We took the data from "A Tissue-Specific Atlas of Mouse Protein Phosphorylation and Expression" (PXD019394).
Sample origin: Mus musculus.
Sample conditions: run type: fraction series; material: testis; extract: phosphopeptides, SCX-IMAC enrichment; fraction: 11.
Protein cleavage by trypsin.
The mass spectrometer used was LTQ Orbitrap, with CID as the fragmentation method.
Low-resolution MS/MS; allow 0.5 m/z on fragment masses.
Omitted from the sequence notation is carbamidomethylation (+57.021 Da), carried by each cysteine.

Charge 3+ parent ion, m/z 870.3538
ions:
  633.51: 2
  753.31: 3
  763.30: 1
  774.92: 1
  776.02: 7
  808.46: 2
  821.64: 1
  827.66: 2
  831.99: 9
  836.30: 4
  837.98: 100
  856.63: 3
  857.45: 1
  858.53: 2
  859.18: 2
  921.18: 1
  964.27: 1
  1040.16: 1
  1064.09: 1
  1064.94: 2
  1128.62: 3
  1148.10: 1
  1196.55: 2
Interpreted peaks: y8 (836.30); y12++ (633.51); y16++ (856.63); y21++ (1128.62); b22++ (1196.55); y22-H3PO4+++ (776.02); parent-H3PO4+++ (837.98)
Putative peptide: GES[Phospho]ESEAKGEMETEAKGESESEAK
Confidence in the match: 0.75
Alternatives: GESES[Phospho]EAKGEMETEAKGESESEAK (0.10)
Protein's organism: Mus musculus | Precursor neutral mass: 2608.040 Da